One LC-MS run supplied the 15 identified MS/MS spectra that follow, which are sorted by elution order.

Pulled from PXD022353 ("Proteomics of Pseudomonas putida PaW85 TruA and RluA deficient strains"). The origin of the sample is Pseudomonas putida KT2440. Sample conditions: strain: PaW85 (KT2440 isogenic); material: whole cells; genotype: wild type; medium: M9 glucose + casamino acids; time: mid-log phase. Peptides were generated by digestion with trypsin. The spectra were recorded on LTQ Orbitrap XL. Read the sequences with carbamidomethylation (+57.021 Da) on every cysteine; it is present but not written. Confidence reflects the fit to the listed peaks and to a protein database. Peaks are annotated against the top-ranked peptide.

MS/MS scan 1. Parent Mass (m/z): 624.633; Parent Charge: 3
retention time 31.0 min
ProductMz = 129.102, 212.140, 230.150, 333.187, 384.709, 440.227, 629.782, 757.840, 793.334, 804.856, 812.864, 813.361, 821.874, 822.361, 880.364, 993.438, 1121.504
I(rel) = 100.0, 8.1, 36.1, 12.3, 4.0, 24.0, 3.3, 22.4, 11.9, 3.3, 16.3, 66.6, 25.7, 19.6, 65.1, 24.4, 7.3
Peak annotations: 333.187 = y3 | 793.334 = y7 | 880.364 = y8 | 993.438 = y9 | 1121.504 = y10 | 629.782 = y11++ | 757.840 = y14++ | 821.874 = y15++ | 230.150 = b2 | 440.227 = b8++ | 812.864 = y15-H2O++ | 813.361 = y15-NH3++ | 212.140 = b2-H2O
Proposed peptide: TKQGQAHQISSEEDASR
Estimated probability: 99%
Calculated mass: 1870.8769 Da
Share of listed intensity explained: 72%
Stretches of unproven order: T1-K2, G4-A6, S11-D14, A15-R17

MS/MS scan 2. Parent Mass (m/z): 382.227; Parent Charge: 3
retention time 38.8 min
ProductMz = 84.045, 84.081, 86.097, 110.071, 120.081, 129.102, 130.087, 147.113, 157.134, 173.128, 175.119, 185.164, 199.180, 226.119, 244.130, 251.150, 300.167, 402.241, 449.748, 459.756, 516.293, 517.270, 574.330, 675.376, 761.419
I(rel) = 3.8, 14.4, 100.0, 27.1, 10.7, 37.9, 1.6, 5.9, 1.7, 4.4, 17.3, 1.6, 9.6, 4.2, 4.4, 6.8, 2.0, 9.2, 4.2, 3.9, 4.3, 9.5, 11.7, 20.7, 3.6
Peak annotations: 175.119 = y1 | 402.241 = y3 | 574.330 = y5 | 675.376 = y6 | 459.756 = y8++ | 516.293 = y9++ | 199.180 = a2 | 244.130 = int. DK | 84.045 = immonium Q-NH3 | 84.081 = immonium K-NH3 | 86.097 = immonium L/I
Proposed peptide: IIDKTATQVR
Estimated probability: 99%
Calculated mass: 1143.6612 Da
Share of listed intensity explained: 62%
Stretches of unproven order: D3-K4, A6-T7, Q8-V9

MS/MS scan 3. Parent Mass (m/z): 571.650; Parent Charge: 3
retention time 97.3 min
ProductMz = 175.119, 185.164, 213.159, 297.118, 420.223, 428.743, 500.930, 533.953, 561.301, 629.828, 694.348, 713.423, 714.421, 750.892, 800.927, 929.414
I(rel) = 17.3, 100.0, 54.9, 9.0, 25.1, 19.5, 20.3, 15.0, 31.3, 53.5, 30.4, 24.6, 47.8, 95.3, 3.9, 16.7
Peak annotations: 175.119 = y1 | 428.743 = y6++ | 561.301 = y9++ | 629.828 = y10++ | 694.348 = y11++ | 750.892 = y12++ | 500.930 = y12+++ | 533.953 = y13+++ | 213.159 = b2 | 185.164 = a2
Proposed peptide: IVLEHGAHPWELRR
Estimated probability: 90%
Calculated mass: 1711.9271 Da
Share of listed intensity explained: 77%
Stretches of unproven order: G6-H8, P9-R13

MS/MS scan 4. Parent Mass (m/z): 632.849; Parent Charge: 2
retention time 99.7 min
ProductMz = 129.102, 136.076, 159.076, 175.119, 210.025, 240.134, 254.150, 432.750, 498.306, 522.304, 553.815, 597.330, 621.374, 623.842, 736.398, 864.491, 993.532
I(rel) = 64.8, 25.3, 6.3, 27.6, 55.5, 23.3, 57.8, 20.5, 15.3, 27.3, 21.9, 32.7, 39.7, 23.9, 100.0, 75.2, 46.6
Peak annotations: 175.119 = y1 | 522.304 = y4 | 621.374 = y5 | 736.398 = y6 | 864.491 = y7 | 432.750 = y7++ | 993.532 = y8 | 553.815 = y9++ | 597.330 = y10++ | 159.076 = b2 | 254.150 = b3-H2O | 623.842 = p-H2O++ | 136.076 = immonium Y
Proposed peptide: ASLEKDVALYR
Estimated probability: 99%
Calculated mass: 1263.6823 Da
Share of listed intensity explained: 76%
Stretches of unproven order: A8-Y10

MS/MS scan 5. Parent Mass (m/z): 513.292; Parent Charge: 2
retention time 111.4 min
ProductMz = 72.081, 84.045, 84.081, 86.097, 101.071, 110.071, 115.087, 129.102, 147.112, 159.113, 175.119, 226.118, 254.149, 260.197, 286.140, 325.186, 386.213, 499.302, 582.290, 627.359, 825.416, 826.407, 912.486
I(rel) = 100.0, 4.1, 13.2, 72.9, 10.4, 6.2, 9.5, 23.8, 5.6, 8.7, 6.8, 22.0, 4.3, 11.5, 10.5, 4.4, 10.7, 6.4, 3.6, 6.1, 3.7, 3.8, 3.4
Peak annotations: 175.119 = y1 | 386.213 = y3 | 499.302 = y4 | 627.359 = y5 | 912.486 = y8 | 286.140 = b3 | 325.186 = int. LPN | 84.045 = immonium Q-NH3 | 86.097 = immonium L/I | 101.071 = immonium Q
Proposed peptide: LGDLQLPNR
Estimated probability: 99%
Calculated mass: 1024.5665 Da
Share of listed intensity explained: 39%
Stretches of unproven order: G2-D3, P7-N8

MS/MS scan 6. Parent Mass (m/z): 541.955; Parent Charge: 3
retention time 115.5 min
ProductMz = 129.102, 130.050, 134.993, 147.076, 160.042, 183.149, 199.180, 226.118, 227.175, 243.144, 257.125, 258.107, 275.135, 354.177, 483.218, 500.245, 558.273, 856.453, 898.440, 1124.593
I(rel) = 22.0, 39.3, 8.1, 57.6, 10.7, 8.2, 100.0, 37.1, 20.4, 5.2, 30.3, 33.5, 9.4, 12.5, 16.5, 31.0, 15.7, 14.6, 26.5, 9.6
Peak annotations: 147.076 = y1 | 275.135 = y2 | 500.245 = y4 | 856.453 = y7 | 227.175 = b2 | 558.273 = b6 | 130.050 = y1-NH3 | 257.125 = y2-H2O | 258.107 = y2-NH3 | 483.218 = y4-NH3 | 199.180 = a2 | 226.118 = int. PQ | 354.177 = int. PQQ
Proposed peptide: IIGGCGPIDKLPQQQ
Estimated probability: 90%
Calculated mass: 1622.8450 Da
Share of listed intensity explained: 82%
Stretches of unproven order: G3-G6, P7-I8, D9-L11, P12-Q13

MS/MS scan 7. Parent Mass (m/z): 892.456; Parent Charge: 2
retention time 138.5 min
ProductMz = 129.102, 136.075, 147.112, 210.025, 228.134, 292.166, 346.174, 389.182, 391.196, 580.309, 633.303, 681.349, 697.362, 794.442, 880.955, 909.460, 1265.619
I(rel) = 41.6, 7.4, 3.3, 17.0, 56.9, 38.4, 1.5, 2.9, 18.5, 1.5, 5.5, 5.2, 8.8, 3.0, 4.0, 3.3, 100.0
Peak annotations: 147.112 = y1 | 580.309 = y6 | 681.349 = y7 | 794.442 = y8 | 909.460 = y9 | 1265.619 = y12 | 633.303 = y12++ | 697.362 = y13++ | 228.134 = b2 | 391.196 = b3 | 129.102 = y1-H2O | 292.166 = int. YK | 136.075 = immonium Y
Proposed peptide: LNYKPCVDITFGSAAK
Estimated probability: 99%
Calculated mass: 1782.8975 Da
Share of listed intensity explained: 92%
Stretches of unproven order: L1-N2, P5-V7, F11-A15

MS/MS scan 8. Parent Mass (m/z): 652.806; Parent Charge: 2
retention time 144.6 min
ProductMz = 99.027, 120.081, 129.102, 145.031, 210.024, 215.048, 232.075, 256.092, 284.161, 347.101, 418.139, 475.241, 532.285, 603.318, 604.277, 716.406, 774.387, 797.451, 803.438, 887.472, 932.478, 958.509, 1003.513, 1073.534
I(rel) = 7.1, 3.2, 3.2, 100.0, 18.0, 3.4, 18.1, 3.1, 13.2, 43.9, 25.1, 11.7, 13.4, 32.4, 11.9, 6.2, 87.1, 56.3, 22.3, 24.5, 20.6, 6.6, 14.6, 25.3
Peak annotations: 475.241 = y4 | 604.277 = y5 | 774.387 = y7 | 887.472 = y8 | 958.509 = y9 | 1073.534 = y10 | 232.075 = b2 | 347.101 = b3 | 418.139 = b4
Proposed peptide: ACDAIGIEGWGR
Estimated probability: 99%
Calculated mass: 1303.5979 Da
Share of listed intensity explained: 44%
Stretches of unproven order: A1-C2, G6-I7, G9-R12
Probably mixed in: TSLAESIAAATNR, 2+, precursor 652.84. Ions: 532.285 = y5 | 603.318 = y6 | 716.406 = y7 | 803.438 = y8 | 932.478 = y9 | 1003.513 = y10

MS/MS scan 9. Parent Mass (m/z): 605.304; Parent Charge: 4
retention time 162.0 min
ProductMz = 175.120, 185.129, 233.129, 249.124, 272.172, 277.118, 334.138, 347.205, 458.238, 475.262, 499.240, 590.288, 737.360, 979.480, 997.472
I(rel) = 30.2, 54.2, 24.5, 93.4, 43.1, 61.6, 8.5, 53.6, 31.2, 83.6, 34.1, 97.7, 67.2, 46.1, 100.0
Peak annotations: 175.120 = y1 | 347.205 = y3 | 475.262 = y4 | 590.288 = y5 | 737.360 = y6 | 997.472 = y8 | 499.240 = y8++ | 979.480 = y17++ | 185.129 = b2 | 458.238 = y4-NH3 | 249.124 = int. FE-CO | 277.118 = int. FE | 334.138 = int. FEG
Proposed peptide: AIFEGAGFKVHTYPYFDQATR
Estimated probability: 90%
Calculated mass: 2417.1804 Da
Share of listed intensity explained: 92%
Stretches of unproven order: A1-I2, F3-E4, G5-Y13, P14-Y15, A19-T20

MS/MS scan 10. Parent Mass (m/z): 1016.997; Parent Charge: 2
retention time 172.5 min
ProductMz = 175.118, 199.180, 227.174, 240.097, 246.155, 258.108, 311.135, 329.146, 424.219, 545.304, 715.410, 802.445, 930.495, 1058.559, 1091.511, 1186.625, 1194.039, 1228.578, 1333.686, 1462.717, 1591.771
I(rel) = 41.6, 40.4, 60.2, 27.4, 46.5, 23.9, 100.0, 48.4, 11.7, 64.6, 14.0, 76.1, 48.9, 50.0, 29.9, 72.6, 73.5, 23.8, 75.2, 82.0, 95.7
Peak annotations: 175.118 = y1 | 545.304 = y5 | 715.410 = y7 | 802.445 = y8 | 930.495 = y9 | 1058.559 = y10 | 1186.625 = y11 | 1333.686 = y12 | 1462.717 = y13 | 1591.771 = y14 | 258.108 = b2 | 329.146 = b3 | 240.097 = b2-H2O | 311.135 = b3-H2O | 424.219 = b4-H2O
Proposed peptide: EQALEEFQQQSGLGEALR
Estimated probability: 99%
Calculated mass: 2031.9861 Da
Share of listed intensity explained: 75%
Stretches of unproven order: E1-Q2, G12-L13, G14-L17

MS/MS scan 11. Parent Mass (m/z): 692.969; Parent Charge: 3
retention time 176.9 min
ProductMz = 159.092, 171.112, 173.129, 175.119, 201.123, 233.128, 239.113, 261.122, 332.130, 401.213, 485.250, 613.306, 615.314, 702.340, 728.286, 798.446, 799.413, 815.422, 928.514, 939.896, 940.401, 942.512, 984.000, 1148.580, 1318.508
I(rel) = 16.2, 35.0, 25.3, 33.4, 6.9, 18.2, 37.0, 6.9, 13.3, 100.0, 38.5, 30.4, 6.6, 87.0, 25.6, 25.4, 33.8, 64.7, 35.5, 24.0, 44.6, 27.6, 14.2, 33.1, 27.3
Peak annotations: 175.119 = y1 | 485.250 = y3 | 613.306 = y4 | 1318.508 = y9 | 728.286 = y10++ | 939.896 = y13++ | 171.112 = a2 | 159.092 = immonium W | 940.401 = y13++ isotope
Proposed peptide: TPYIFHCEDDWQFYR
Estimated probability: 90%
Calculated mass: 2075.8836 Da
Share of listed intensity explained: 34%
Stretches of unproven order: T1-P2, Y3-F5, C7-W11, F13-Y14

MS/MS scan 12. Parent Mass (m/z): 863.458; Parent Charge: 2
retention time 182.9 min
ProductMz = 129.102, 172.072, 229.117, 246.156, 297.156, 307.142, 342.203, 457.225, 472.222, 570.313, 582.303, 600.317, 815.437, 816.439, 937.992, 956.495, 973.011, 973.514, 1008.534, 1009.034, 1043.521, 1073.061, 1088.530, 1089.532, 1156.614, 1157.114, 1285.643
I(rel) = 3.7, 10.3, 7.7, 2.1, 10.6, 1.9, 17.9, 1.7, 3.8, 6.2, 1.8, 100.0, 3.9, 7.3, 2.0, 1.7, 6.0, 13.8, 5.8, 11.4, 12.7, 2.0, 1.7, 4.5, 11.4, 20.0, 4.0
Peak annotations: 307.142 = y2 | 600.317 = y5 | 1043.521 = y10 | 1285.643 = y12 | 229.117 = b2 | 342.203 = b3 | 570.313 = b5 | 956.495 = b9 | 129.102 = y1-H2O
Proposed peptide: LDLVEISADAVPPVCK
Estimated probability: 99%
Calculated mass: 1724.9019 Da
Share of listed intensity explained: 57%
Stretches of unproven order: L1-D2, S7-D9, A10-V11, P12-V14, C15-K16

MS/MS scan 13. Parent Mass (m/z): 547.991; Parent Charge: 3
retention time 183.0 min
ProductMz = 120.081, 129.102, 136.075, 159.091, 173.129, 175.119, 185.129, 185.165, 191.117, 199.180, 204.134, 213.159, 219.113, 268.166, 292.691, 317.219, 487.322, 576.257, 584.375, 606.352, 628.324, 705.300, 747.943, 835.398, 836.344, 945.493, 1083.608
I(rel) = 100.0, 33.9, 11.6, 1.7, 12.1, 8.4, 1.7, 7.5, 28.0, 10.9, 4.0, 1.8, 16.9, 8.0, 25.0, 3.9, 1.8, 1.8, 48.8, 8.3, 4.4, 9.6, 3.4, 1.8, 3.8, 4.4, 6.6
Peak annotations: 204.134 = y2 | 317.219 = y3 | 487.322 = y5 | 584.375 = y6 | 292.691 = y6++ | 1083.608 = y11 | 606.352 = y12++ | 747.943 = y15++ | 219.113 = b2 | 945.493 = b9 | 129.102 = y1-H2O | 191.117 = a2 | 185.129 = int. AL | 185.165 = int. LV-CO | 213.159 = int. LV | 268.166 = int. GLP | 120.081 = immonium F
Proposed peptide: FALVKAEEGLPGLLGK
Estimated probability: 99%
Calculated mass: 1640.9501 Da
Share of listed intensity explained: 82%
Stretches of unproven order: L3-V4, A6-G9, G12-L13, G15-K16

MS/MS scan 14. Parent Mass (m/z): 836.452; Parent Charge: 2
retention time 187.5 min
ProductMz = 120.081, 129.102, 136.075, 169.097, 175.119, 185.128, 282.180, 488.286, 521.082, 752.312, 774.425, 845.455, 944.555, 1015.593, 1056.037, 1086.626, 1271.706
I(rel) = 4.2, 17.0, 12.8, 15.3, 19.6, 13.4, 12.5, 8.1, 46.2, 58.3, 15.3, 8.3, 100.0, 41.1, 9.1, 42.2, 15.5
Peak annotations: 175.119 = y1 | 488.286 = y4 | 944.555 = y8 | 1015.593 = y9 | 1086.626 = y10 | 1271.706 = y12 | 185.128 = b2 | 169.097 = int. AP | 120.081 = immonium F
Proposed peptide: LASEGQAAPFLVLAER
Estimated probability: 90%
Calculated mass: 1670.8992 Da
Share of listed intensity explained: 59%
Stretches of unproven order: L1-A2, S3-E4, G5-Q6, P9-V12, L13-E15

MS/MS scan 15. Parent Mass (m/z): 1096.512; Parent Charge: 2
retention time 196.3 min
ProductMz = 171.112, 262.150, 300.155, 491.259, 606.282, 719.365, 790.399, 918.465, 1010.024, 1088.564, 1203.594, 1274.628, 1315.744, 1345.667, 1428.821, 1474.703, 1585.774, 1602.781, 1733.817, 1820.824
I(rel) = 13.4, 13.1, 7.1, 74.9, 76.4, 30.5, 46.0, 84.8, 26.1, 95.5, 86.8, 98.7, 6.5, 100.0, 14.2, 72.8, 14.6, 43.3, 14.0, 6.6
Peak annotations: 262.150 = y2 | 491.259 = y4 | 606.282 = y5 | 719.365 = y6 | 790.399 = y7 | 918.465 = y8 | 1088.564 = y10 | 1203.594 = y11 | 1274.628 = y12 | 1345.667 = y13 | 1474.703 = y14 | 1602.781 = y15 | 1733.817 = y16 | 1820.824 = y17 | 171.112 = b2 | 300.155 = b3 | 1585.774 = b16
Proposed peptide: GLEASMQEAADGIQALDTQSR as its M+1 isotope
Estimated probability: 90%
Calculated mass: 2190.0223 Da
Share of listed intensity explained: 95%
Stretches of unproven order: G1-L2, G12-I13, T18-Q19, S20-R21